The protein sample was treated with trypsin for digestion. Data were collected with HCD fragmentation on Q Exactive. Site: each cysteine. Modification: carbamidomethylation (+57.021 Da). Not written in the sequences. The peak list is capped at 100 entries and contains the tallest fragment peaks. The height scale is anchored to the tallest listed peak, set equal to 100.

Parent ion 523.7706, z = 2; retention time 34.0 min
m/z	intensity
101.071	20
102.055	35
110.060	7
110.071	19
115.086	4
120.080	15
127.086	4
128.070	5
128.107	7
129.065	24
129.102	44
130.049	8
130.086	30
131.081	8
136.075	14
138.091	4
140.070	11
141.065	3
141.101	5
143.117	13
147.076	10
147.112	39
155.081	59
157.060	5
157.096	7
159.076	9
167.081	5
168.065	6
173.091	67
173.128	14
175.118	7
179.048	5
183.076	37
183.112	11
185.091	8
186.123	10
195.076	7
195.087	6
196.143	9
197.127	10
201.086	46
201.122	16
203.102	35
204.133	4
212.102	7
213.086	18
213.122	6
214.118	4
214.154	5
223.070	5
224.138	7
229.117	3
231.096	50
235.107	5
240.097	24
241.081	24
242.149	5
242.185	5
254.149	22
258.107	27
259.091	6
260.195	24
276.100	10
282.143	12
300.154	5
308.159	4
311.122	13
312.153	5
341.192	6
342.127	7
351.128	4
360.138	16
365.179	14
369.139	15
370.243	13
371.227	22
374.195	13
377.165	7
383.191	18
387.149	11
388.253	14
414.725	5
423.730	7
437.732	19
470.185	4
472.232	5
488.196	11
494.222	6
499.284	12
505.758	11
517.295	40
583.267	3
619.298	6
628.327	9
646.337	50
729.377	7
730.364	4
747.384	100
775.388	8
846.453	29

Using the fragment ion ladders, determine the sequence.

The precursor is at m/z 523.7706, its charge is 2+, and its neutral mass is 1045.527 Da.

Starting from water plus a proton (19.018), the y series reads from the C-terminus:
y1 147.112: +128.094 = K
y2 260.195: +113.083 = L/I
y3 388.253: +128.058 = Q
y4 517.295: +129.042 = E
y5 646.337: +129.042 = E
y6 747.384: +101.047 = T
y7 846.453: +99.069 = V
How far from the last y ion to MH+? 200.08 = tentatively A + E, order unknown

b ions: N-terminus first, starting mass one proton (1.007):
b2 201.086: +200.079 = tentatively A + E, order unknown
b3 300.154: +99.068 = V

That gives (200.079 Da)VTEEQLK; these steps do not settle the rest. I and L are not distinguished.

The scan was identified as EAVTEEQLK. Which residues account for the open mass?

Gap 200.079 -> EA (200.080)
Its calculated mass is 1045.529 Da, and the precursor gives 1045.527.

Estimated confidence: firm
Fragment matches: 101.071 (immonium Q) | 102.055 (a1) | 129.102 (y1-H2O) | 130.086 (y1-NH3) | 147.112 (y1) | 173.091 (a2) | 173.128 (int(VT-CO)) | 183.076 (b2-H2O) | 183.112 (int(VT-H2O)) | 201.086 (b2) | 201.122 (int(VT)) | 203.102 (int(TE-CO)) | 213.086 (int(TE-H2O)) | 214.154 (int(QL-CO)) | 231.096 (int(TE)) | 240.097 (int(EQ-H2O)) | 241.081 (int(EE-H2O)) | 242.149 (int(QL)) | 242.185 (y2-H2O) | 258.107 (int(EQ)) | 259.091 (int(EE)) | 260.195 (y2) | 282.143 (b3-H2O) | 300.154 (b3) | 342.127 (int(TEE-H2O)) | 360.138 (int(TEE)) | 369.139 (int(EEQ-H2O)) | 370.243 (y3-H2O) | 371.227 (y3-NH3) | 374.195 (y6 2+) | 383.191 (b4-H2O) | 387.149 (int(EEQ)) | 388.253 (y3) | 414.725 (y7-H2O 2+) | 423.730 (y7 2+) | 488.196 (int(TEEQ)) | 499.284 (y4-H2O) | 517.295 (y4) | 628.327 (y5-H2O) | 646.337 (y5) | 729.377 (y6-H2O) | 730.364 (y6-NH3) | 747.384 (y6) | 846.453 (y7)